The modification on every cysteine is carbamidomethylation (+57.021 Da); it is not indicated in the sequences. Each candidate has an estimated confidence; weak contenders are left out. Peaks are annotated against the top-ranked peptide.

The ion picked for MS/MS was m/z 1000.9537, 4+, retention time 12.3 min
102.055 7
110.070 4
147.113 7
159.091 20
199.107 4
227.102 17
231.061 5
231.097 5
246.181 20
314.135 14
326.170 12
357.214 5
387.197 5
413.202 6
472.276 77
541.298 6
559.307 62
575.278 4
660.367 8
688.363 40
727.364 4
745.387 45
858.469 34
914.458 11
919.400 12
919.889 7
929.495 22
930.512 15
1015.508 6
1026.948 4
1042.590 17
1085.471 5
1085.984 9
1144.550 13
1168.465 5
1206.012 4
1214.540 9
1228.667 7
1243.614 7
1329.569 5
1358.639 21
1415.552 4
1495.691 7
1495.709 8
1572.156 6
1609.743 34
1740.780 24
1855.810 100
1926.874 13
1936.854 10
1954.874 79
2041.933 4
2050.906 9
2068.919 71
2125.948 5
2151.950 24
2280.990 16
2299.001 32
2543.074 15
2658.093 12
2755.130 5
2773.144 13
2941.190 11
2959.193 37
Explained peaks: 147.113 = y1 | 246.181 = y2 | 472.276 = y4 | 559.307 = y5 | 745.387 = y6 | 858.469 = y7 | 1042.590 = y9 | 1228.667 = y11 | 387.197 = b3 | 575.278 = b5 | 688.363 = b6 | 914.458 = b8 | 1015.508 = b9 | 1144.550 = b10 | 1243.614 = b11 | 1358.639 = b12 | 1495.709 = b13 | 1609.743 = b14 | 1740.780 = b15 | 1855.810 = b16 | 1954.874 = b17 | 2068.919 = b18 | 2299.001 = b20 | 1214.540 = b21++ | 2543.074 = b22 | 2658.093 = b23 | 1329.569 = b23++ | 2773.144 = b24 | 2959.193 = b26 | 1572.156 = b28++ | 357.214 = y3-H2O | 541.298 = y5-H2O | 919.400 = b16-H2O++ | 919.889 = b16-NH3++ | 1936.854 = b17-H2O | 2050.906 = b18-H2O | 2151.950 = b19-H2O | 2280.990 = b20-H2O | 1206.012 = b21-NH3++ | 2755.130 = b24-H2O | 2941.190 = b26-H2O | 660.367 = a6 | 1926.874 = a17 | 199.107 = int. PE-CO | 227.102 = int. PE | 231.061 = int. DD | 231.097 = int. TE | 314.135 = int. SPE | 326.170 = int. PEV | 413.202 = int. SPEV | 102.055 = immonium E | 110.070 = immonium H | 159.091 = immonium W
Matches:
#1 RTETSLPETEVDHNMDVNTEEDDDGELALWSPEVK | high, 99%
Mods: none; Theoretical neutral mass: 3999.7804 Da; Cleavages seen: 26 of 34; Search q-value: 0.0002

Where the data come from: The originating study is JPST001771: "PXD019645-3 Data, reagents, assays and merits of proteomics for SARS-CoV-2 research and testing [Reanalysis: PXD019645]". Sample details: material: cells. The digestion used trypsin. Instrument | Orbitrap Fusion Lumos.